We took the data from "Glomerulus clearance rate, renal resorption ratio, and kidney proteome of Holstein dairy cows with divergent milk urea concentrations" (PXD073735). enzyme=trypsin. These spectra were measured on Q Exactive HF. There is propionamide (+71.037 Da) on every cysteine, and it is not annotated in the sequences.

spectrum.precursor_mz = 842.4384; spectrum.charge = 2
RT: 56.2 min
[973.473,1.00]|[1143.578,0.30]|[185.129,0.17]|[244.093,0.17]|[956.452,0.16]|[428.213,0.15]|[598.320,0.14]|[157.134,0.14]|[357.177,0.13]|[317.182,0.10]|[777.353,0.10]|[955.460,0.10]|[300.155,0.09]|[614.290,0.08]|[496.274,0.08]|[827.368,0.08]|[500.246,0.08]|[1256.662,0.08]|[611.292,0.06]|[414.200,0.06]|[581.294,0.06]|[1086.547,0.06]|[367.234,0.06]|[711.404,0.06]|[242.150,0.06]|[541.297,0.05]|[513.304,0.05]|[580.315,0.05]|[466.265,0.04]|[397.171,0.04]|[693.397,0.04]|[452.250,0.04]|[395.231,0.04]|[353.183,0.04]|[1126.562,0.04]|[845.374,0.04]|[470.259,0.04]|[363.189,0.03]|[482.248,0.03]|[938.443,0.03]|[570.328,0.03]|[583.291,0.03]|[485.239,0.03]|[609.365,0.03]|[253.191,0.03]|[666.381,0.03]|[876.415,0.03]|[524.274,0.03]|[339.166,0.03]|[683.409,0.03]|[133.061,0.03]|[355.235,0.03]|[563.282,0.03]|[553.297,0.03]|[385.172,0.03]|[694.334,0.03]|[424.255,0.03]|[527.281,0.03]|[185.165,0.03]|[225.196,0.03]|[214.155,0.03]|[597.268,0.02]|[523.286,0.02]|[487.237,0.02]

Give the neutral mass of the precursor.
Evaluating 2 × (m/z − 1.00728) gives 1682.862 Da.

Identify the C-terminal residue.
Lysine [K].

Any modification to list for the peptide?
No, there is none to report.

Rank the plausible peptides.
ALDQLGIPVYNHTDK, 99%

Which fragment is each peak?
157.134 = a2, 185.129 = b2, 214.155 = internal QL-CO, 242.150 = internal QL, 244.093 = internal DQ, 300.155 = b3, 357.177 = internal LDQ, 363.189 = y3, 367.234 = internal GIPV, 414.200 = internal DQLG, 428.213 = b4, 470.259 = internal LDQL, 487.237 = y8^2, 500.246 = y4, 513.304 = a5, 523.286 = b5-H2O, 524.274 = b5-NH3, 541.297 = b5, 563.282 = y10-H2O^2, 570.328 = a6, 581.294 = b6-NH3, 597.268 = y5-NH3, 598.320 = b6, 611.292 = internal PVYNH, 614.290 = y5, 683.409 = a7, 693.397 = b7-H2O, 711.404 = b7, 777.353 = y6, 876.415 = y7, 955.460 = y8-H2O, 956.452 = y8-NH3, 973.473 = y8, 1086.547 = y9, 1143.578 = y10, 1256.662 = y11

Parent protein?
Glycine N-phenylacetyltransferase (O77512), residues 252 to 266 (shared; other genes: 2).

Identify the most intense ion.
Ion: y8. m/z: 973.473. Corresponds to the last 8 residues (PVYNHTDK), charge 1+.

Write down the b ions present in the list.
b2, b3, b4, b5, b6 and b7.

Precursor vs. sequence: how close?
The calculated m/z comes out at 842.4387, for an error of -0.3 ppm.